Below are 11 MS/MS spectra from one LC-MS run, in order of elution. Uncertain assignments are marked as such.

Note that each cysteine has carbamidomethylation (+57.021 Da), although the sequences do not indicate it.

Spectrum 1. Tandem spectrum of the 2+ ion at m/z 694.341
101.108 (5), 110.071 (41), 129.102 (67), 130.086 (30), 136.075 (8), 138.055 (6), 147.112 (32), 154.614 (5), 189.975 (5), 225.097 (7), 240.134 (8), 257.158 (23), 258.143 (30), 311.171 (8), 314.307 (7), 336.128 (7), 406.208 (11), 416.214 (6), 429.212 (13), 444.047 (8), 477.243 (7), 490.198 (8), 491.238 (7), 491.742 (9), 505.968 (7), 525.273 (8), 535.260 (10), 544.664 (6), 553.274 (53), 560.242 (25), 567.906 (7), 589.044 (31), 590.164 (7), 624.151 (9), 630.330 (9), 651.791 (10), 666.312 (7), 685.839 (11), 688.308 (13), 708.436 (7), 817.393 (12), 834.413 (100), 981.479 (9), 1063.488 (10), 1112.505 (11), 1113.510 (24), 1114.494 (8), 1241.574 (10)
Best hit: KAESHPPYAMQK with an M+1 precursor
Estimated confidence: 90%
Modified residues: none; Calculated mass: 1385.6762 Da; Bond coverage: 6 of 11; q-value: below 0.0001; Taxon: Mytilus edulis
Identified fragments: [(101.108, "a1"), (110.071, "imm H"), (129.102, "y1-H2O"), (130.086, "y1-NH3"), (136.075, "imm Y"), (147.112, "y1"), (225.097, "int. SH"), (257.158, "y2-H2O"), (258.143, "y2-NH3"), (311.171, "b3-H2O"), (406.208, "y3"), (416.214, "b4"), (429.212, "int. PPYA"), (477.243, "y4"), (491.238, "b9++"), (491.742, "b9++ isotope"), (525.273, "a5"), (535.260, "b5-H2O"), (553.274, "b5"), (688.308, "int. PPYAMQ"), (817.393, "y7-NH3"), (834.413, "y7"), (981.479, "b9"), (1112.505, "b10"), (1113.510, "b10 isotope"), (1241.574, "y11-NH3")]

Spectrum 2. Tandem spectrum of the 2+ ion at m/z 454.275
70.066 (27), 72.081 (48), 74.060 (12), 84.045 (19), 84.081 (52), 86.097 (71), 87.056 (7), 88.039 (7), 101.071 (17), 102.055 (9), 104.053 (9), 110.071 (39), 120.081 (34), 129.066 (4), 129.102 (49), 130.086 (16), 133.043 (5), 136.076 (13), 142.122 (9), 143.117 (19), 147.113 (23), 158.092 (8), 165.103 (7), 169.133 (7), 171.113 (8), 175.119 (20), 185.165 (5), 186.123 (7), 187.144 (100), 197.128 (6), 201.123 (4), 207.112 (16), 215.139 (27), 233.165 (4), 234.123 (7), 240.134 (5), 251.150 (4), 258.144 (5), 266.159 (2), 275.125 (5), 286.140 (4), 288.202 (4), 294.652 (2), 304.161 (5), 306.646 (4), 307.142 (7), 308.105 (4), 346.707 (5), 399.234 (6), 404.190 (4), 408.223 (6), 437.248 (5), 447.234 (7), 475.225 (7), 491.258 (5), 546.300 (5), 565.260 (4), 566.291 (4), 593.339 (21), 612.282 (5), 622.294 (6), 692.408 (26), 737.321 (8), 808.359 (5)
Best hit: TLVGKNFK with an M+1 precursor
Estimated confidence: 90%
Modified residues: none; Calculated mass: 905.5335 Da; Bond coverage: 4 of 7; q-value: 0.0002; Taxon: Mytilus edulis
Identified fragments: [(72.081, "imm V"), (74.060, "a1"), (84.081, "imm K-NH3"), (86.097, "imm L/I"), (87.056, "imm N"), (120.081, "imm F"), (129.102, "y1-H2O"), (130.086, "y1-NH3"), (147.113, "y1"), (186.123, "int. GK"), (187.144, "a2"), (197.128, "b2-H2O"), (215.139, "b2"), (346.707, "y6++"), (399.234, "int. VGKN"), (408.223, "y3"), (447.234, "int. GKNF"), (593.339, "y5"), (692.408, "y6")]

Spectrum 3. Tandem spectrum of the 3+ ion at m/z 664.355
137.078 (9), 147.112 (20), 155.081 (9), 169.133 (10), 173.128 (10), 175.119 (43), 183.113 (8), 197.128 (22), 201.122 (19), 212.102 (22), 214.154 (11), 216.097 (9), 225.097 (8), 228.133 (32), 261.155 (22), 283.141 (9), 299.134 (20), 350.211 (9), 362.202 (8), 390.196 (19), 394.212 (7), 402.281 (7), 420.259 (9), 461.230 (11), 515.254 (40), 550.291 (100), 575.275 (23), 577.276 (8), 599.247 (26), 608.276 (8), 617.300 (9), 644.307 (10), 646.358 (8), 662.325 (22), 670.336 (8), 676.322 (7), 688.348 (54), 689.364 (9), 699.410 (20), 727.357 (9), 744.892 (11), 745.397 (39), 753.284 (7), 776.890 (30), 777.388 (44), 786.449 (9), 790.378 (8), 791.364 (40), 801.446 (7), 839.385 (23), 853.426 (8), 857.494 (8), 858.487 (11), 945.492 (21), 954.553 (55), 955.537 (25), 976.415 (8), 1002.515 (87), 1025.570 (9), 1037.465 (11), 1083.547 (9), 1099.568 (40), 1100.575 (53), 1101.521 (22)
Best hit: QLPVPPM(+15.99)DAAPASPAEVKR with an M+1 precursor
Estimated confidence: 90%
Modified residues: oxidation on M7; Calculated mass: 1989.0353 Da; Bond coverage: 8 of 18; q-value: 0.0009; Taxon: Mytilus edulis
Identified fragments: [(175.119, "y1"), (214.154, "a2"), (350.211, "y6++"), (402.281, "y3"), (420.259, "b4-H2O"), (699.410, "y6"), (744.892, "y15-CH4SO++"), (745.397, "y15-CH4SO++ isotope"), (776.890, "y15++"), (777.388, "y15++ isotope"), (786.449, "y7"), (857.494, "y8"), (954.553, "y9"), (1025.570, "y10")]

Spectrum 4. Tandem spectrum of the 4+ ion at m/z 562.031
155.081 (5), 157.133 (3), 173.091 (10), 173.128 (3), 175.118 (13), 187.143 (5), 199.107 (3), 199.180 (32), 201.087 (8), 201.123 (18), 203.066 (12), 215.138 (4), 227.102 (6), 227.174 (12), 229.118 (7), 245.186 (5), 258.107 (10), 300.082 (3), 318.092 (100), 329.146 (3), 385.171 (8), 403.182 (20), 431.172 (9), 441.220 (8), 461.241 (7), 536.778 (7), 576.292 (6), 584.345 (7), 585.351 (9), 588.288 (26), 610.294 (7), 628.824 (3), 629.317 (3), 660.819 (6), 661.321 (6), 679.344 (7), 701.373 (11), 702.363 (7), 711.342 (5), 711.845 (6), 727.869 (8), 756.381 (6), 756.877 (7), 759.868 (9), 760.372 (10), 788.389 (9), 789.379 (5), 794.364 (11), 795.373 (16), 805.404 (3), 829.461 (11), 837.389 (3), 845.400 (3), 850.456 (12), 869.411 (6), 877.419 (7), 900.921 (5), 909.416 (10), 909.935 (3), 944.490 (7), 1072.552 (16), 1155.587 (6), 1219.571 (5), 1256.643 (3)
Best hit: IIAEGANGPTTM(+15.99)GADKIFHER with an M+1 precursor
Estimated confidence: 90%
Not ruled out: IIAEGAN(+0.98)GPTTM(+15.99)GADKIFHER (10%)
Deamidation and a 13C precursor both add about 1 Da.
Modified residues: oxidation on M12; Calculated mass: 2243.1005 Da; Bond coverage: 15 of 20; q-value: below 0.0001; Taxon: Mytilus edulis
Identified fragments (top candidate): [(175.118, "y1"), (199.180, "a2"), (227.174, "b2"), (258.107, "int. AEG"), (329.146, "int. AEGA"), (441.220, "y3"), (536.778, "y9++"), (588.288, "y4"), (610.294, "y10++"), (628.824, "y11-CH4SO++"), (660.819, "y11++"), (661.321, "y11++ isotope"), (679.344, "y12-CH4SO++"), (701.373, "y5"), (711.342, "y12++"), (711.845, "y12++ isotope"), (727.869, "y13-CH4SO++"), (756.381, "y14-CH4SO++"), (756.877, "y14-CH4SO++ isotope"), (759.868, "y13++"), (760.372, "y13++ isotope"), (788.389, "y14++"), (829.461, "y6"), (845.400, "y15++"), (900.921, "y17-NH3++"), (909.416, "y17++"), (944.490, "y7"), (1072.552, "y9"), (1155.587, "y10-CH4SO"), (1219.571, "y10")]

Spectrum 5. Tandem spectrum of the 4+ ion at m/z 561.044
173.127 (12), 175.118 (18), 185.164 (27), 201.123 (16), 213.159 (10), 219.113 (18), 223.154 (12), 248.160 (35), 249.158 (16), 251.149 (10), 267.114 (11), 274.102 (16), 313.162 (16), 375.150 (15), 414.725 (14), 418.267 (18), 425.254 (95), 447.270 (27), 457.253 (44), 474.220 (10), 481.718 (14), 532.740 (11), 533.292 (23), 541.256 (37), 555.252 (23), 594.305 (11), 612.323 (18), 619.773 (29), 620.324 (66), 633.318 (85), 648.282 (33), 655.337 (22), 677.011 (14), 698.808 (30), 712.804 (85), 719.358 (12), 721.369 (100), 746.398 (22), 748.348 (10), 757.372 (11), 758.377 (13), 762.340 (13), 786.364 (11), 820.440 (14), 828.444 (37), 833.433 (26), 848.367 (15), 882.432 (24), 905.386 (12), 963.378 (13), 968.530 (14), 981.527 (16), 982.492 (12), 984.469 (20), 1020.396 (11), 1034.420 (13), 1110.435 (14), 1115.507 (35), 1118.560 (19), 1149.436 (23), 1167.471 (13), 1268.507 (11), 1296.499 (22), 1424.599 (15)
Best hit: HIITM(+15.99)LPATQHVQEVYTSR with an M+1 precursor
Estimated confidence: 40%
Identified fragments: [(175.118, "y1"), (223.154, "a2"), (251.149, "b2"), (447.270, "b4-H2O"), (594.305, "b5-H2O"), (612.323, "b5"), (758.377, "y13++"), (882.432, "y7"), (1118.560, "y9")]

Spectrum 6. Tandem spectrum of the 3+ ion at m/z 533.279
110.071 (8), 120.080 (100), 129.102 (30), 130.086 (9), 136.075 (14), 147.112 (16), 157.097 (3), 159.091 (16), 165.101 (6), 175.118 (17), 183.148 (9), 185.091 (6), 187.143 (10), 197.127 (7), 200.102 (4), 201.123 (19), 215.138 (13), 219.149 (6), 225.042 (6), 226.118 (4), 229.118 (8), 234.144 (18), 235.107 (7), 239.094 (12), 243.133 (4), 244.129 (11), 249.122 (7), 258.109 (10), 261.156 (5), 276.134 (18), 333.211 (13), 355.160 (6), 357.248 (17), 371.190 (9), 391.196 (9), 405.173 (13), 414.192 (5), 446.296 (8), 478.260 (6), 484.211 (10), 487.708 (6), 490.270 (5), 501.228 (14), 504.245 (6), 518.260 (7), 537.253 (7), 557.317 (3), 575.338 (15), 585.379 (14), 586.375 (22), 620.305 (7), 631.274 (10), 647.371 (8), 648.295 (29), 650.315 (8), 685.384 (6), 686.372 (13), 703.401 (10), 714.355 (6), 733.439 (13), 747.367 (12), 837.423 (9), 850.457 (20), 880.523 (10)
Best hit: KDEQFVFQEIVSK with an M+1 precursor
Estimated confidence: 99%
Modified residues: none; Calculated mass: 1595.8195 Da; Bond coverage: 10 of 12; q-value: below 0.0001
Identified fragments: [(120.080, "imm F"), (129.102, "y1-H2O"), (130.086, "y1-NH3"), (147.112, "y1"), (215.138, "y4-NH3++"), (226.118, "b2-H2O"), (234.144, "y2"), (243.133, "int. EI"), (244.129, "b2"), (258.109, "int. EQ"), (276.134, "int. QF"), (333.211, "y3"), (355.160, "b3-H2O"), (371.190, "int. QEI"), (405.173, "int. EQF"), (446.296, "y4"), (501.228, "b4"), (504.245, "int. EQFV"), (518.260, "int. FQEI"), (575.338, "y5"), (620.305, "a5"), (631.274, "b5-NH3"), (648.295, "b5"), (685.384, "y6-H2O"), (686.372, "y6-NH3"), (703.401, "y6"), (747.367, "b6"), (850.457, "y7")]

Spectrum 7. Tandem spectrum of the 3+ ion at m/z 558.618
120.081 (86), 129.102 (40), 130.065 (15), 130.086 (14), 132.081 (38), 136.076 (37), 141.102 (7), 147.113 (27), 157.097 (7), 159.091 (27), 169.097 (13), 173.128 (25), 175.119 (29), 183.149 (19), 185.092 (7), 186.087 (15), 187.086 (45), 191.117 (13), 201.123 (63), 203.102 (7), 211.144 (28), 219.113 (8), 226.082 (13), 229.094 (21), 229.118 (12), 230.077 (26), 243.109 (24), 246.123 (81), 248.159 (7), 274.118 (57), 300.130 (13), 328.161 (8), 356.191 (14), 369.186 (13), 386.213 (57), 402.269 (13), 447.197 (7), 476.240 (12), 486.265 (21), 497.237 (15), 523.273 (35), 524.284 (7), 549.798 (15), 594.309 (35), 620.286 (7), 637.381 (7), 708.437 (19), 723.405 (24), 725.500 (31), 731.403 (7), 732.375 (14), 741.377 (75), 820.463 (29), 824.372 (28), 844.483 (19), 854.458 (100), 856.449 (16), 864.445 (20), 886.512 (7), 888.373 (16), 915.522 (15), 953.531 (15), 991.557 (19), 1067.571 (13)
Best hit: SWFANNVLFAHPNR with an M+1 precursor
Estimated confidence: 99%
Modified residues: none; Calculated mass: 1671.8270 Da; Bond coverage: 9 of 13; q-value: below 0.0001
Identified fragments: [(120.081, "imm F"), (159.091, "imm W"), (175.119, "y1"), (186.087, "int. AN"), (191.117, "int. FA-CO"), (219.113, "int. FA"), (229.094, "int. NN"), (246.123, "a2"), (274.118, "b2"), (300.130, "int. ANN"), (328.161, "int. NNV"), (369.186, "y3-NH3"), (386.213, "y3"), (447.197, "int. FANN"), (523.273, "y4"), (594.309, "y5"), (741.377, "y6"), (854.458, "y7"), (953.531, "y8"), (1067.571, "y9")]

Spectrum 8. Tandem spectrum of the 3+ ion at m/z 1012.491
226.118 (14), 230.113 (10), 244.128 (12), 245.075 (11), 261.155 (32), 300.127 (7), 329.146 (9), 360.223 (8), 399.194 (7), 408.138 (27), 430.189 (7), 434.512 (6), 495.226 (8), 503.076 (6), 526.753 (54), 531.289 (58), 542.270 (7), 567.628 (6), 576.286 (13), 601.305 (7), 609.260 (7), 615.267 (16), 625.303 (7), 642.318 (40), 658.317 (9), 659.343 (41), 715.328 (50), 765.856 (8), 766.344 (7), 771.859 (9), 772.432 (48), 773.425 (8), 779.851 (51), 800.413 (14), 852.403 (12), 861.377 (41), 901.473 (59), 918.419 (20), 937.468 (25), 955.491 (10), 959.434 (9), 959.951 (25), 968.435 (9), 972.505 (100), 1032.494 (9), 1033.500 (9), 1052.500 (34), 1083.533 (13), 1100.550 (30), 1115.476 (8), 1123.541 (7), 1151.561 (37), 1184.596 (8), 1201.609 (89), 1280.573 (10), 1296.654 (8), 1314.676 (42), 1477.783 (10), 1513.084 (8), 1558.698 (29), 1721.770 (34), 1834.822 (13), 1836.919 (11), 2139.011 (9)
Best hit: SLDKNLEHDVYDEYLTQAEIQGNVNK
Estimated confidence: 99%
Modified residues: none; Calculated mass: 3034.4520 Da; Bond coverage: 16 of 25; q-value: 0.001; Cleavage: one end was not made by the enzyme
Identified fragments: [(230.113, "int. TQ"), (244.128, "y2-NH3"), (245.075, "int. DE"), (261.155, "y2"), (300.127, "int. QGN"), (329.146, "int. QAE"), (360.223, "y3"), (399.194, "int. QGNV"), (408.138, "int. YDE"), (430.189, "int. TQAE"), (526.753, "b9++"), (531.289, "y5"), (542.270, "y10-NH3++"), (576.286, "b10++"), (601.305, "y11++"), (642.318, "y6-NH3"), (659.343, "y6"), (715.328, "b12++"), (772.432, "y7"), (779.851, "b13++"), (800.413, "b7"), (852.403, "y15-H2O++"), (861.377, "b14++"), (901.473, "y8"), (937.468, "b8"), (955.491, "y9-NH3"), (959.434, "b16-H2O++"), (959.951, "b16-NH3++"), (968.435, "b16++"), (972.505, "y9"), (1032.494, "b17++"), (1052.500, "b9"), (1083.533, "y10-NH3"), (1100.550, "y10"), (1151.561, "b10"), (1184.596, "y11-NH3"), (1201.609, "y11"), (1314.676, "y12"), (1477.783, "y13"), (1558.698, "b13"), (1721.770, "b14"), (1834.822, "b15")]

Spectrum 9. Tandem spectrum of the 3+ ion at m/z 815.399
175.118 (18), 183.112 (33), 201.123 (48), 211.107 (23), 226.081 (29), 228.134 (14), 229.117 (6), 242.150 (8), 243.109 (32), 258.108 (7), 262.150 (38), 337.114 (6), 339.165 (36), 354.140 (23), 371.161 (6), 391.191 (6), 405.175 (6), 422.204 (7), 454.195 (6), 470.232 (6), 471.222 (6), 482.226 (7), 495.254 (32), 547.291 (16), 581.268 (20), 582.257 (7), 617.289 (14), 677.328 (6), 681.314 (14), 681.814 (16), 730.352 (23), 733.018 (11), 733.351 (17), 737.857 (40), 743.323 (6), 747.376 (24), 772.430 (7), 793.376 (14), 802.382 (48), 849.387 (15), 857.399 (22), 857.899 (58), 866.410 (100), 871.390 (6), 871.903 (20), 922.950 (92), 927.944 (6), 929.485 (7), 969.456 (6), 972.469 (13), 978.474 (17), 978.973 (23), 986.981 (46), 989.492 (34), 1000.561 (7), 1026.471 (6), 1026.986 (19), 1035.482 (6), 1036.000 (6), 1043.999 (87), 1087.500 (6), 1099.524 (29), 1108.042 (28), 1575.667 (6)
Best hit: EVQNQIQELQEDLEAERESR with an M+1 precursor
Estimated confidence: 99%
Modified residues: none; Calculated mass: 2442.1623 Da; Bond coverage: 15 of 19; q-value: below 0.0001
Identified fragments: [(175.118, "y1"), (201.123, "a2"), (211.107, "b2-H2O"), (228.134, "int. VQ"), (229.117, "b2"), (242.150, "int. QI"), (243.109, "int. QN"), (258.108, "int. QE"), (262.150, "y2"), (339.165, "b3-H2O"), (391.191, "y3"), (454.195, "b4-NH3"), (470.232, "int. VQNQ"), (471.222, "b4"), (495.254, "y8++"), (547.291, "y4"), (581.268, "b5-H2O"), (582.257, "b5-NH3"), (617.289, "y10++"), (681.314, "y11++"), (681.814, "y11++ isotope"), (730.352, "y6-NH3"), (737.857, "y12++"), (747.376, "y6"), (793.376, "y13-H2O++"), (802.382, "y13++"), (857.399, "y14-H2O++"), (857.899, "y14-NH3++"), (866.410, "y14++"), (922.950, "y15++"), (969.456, "b8"), (972.469, "y8-NH3"), (978.474, "y16-NH3++"), (978.973, "y16-NH3++ isotope"), (986.981, "y16++"), (989.492, "y8"), (1026.986, "b17++"), (1035.482, "y17-NH3++"), (1043.999, "y17++"), (1087.500, "y9-NH3"), (1099.524, "y18-NH3++"), (1108.042, "y18++")]

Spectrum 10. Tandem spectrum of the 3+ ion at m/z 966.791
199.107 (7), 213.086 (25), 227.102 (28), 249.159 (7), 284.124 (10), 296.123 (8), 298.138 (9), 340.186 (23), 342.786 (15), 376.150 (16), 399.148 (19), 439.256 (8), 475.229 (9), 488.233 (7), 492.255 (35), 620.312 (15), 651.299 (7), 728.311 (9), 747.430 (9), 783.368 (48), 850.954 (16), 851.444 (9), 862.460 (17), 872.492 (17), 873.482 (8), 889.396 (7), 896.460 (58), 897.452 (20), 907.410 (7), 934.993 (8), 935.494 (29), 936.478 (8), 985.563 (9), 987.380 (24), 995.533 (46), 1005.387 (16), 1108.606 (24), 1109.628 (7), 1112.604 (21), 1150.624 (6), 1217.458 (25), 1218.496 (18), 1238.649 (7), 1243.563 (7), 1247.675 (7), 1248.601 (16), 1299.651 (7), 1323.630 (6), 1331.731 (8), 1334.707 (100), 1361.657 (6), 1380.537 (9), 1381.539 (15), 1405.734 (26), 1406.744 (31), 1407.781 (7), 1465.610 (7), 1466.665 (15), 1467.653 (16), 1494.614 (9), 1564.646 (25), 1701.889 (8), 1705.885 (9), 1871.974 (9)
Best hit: TTRT(+79.97)FCGTPDYIAPEIVLYQPYGR
Estimated confidence: 35%
Not ruled out: TT(+79.97)RTFCGTPDYIAPEIVLYQPYGR (25%); T(+79.97)TRTFCGTPDYIAPEIVLYQPYGR (20%); TTRTFCGT(+79.97)PDYIAPEIVLYQPYGR (15%)
The fragments leave the site open.
Taxon: Mytilus edulis
Identified fragments (top candidate): [(199.107, "int. TP"), (213.086, "int. PD"), (227.102, "int. PE"), (298.138, "int. APE"), (340.186, "int. PEI"), (376.150, "int. PDY"), (439.256, "int. PEIV"), (475.229, "y4-NH3"), (492.255, "y4"), (620.312, "y5"), (783.368, "y6"), (896.460, "y7"), (907.410, "b8-H3PO4"), (987.380, "b8-H2O"), (995.533, "y8"), (1005.387, "b8"), (1108.606, "y9"), (1217.458, "b10"), (1243.563, "b21-H2O++"), (1299.651, "y22-H3PO4++"), (1334.707, "y11"), (1380.537, "b11"), (1381.539, "b11 isotope"), (1405.734, "y12"), (1406.744, "y12 isotope"), (1466.665, "b13-H3PO4"), (1564.646, "b13")]

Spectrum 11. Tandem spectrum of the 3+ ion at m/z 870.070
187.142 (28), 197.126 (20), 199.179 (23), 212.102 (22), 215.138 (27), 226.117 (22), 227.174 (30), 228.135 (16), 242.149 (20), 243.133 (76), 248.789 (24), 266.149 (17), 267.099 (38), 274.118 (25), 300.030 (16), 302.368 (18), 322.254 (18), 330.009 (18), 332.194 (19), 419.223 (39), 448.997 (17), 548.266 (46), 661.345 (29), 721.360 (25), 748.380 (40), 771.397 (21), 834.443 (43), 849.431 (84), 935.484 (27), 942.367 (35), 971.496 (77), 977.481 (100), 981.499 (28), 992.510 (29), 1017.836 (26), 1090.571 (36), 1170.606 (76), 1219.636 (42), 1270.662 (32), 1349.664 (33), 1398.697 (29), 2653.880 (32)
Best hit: ETGDEDAELWIEEIQTSIESANK with an M+1 precursor
Estimated confidence: 90%
Modified residues: none; Calculated mass: 2606.1872 Da; Bond coverage: 9 of 22; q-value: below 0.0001; Taxon: Mytilus edulis
Identified fragments: [(332.194, "y3"), (419.223, "y4"), (548.266, "y5"), (661.345, "y6"), (748.380, "y7"), (849.431, "y8"), (942.367, "b9-H2O"), (977.481, "y9"), (1090.571, "y10"), (1219.636, "y11")]

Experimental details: This sample is of Mytilus edulis origin. The study tests how isolated mitochondria of the blue mussel respond to acute hypoxia-reoxygenation stress (10 min anoxia then 15 min reoxygenation) compared with normoxic controls. Enriched mitochondrial phosphoproteins were analysed by label-free LC-MS/MS in five biological replicates per condition. Recorded for this sample: material: digestive gland mitochondria; extract: phosphoprotein enrichment; treatment: normoxic control. For digestion, trypsin was used. Data acquired on Q Exactive.